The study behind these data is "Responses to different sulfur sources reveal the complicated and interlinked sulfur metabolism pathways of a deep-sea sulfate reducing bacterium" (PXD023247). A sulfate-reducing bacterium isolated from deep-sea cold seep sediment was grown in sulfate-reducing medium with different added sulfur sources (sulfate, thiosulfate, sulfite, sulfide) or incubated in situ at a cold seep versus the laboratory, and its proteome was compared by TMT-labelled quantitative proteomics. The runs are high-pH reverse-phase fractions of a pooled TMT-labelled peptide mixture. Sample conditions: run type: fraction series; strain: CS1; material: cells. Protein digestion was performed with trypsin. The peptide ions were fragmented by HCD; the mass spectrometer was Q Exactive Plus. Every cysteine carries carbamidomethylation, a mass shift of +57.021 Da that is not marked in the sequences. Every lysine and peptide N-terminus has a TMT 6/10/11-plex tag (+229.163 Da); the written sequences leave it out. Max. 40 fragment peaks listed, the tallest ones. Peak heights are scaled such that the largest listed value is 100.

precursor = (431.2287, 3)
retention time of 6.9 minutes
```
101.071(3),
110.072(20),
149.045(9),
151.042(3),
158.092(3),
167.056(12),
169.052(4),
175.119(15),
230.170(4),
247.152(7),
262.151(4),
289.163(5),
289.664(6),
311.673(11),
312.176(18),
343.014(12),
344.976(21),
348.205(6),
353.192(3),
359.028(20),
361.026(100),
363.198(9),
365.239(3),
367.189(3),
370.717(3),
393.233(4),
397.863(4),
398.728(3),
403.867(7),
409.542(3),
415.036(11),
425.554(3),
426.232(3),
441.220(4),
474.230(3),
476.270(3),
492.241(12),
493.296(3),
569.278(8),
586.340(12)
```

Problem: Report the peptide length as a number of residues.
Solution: 9 residues in total.

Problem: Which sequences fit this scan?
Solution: LEGGHQEHR
Reliability: 99%

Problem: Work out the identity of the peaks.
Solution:
101.07 imm(Q)
110.07 imm(H)
158.09 y1-NH3
175.12 y1
230.17 tag ion
312.18 y2
425.55 precursor-NH3³⁺
426.23 b6²⁺
441.22 y3
569.28 y4
586.34 b4